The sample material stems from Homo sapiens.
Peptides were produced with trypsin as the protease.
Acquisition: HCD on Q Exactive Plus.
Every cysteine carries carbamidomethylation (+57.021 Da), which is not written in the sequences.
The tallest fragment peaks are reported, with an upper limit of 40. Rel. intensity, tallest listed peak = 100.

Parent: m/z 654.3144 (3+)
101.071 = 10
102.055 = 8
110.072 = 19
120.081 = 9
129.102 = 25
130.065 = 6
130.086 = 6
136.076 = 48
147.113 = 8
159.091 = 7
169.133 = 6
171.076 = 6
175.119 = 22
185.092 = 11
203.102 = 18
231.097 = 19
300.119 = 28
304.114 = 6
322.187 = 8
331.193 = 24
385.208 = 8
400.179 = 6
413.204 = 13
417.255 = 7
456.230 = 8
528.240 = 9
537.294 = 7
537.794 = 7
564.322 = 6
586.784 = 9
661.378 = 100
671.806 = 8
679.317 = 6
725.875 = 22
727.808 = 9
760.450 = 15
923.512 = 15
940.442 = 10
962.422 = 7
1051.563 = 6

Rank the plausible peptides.
1) TES[Phospho]LPSSQQYVPFGGKR	0.98

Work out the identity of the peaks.
101.071 -> imm. Q, 102.055 -> imm. E, 120.081 -> imm. F, 136.076 -> imm. Y, 175.119 -> y1, 185.092 -> int PS, 203.102 -> a2, 231.097 -> b2, 300.119 -> b3-98, 331.193 -> y6^2, 385.208 -> int LPSS, 413.204 -> b4-98, 417.255 -> y4, 528.240 -> int PSSQQ, 564.322 -> y5, 661.378 -> y6, 725.875 -> y13^2, 760.450 -> y7, 923.512 -> y8, 940.442 -> b9-98, 1051.563 -> y9

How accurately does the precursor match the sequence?
Compared with the calculated m/z (654.3103), the error amounts to +6.2 ppm.

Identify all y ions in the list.
y1, y4, y5, y6, y7, y8, y9 and y13.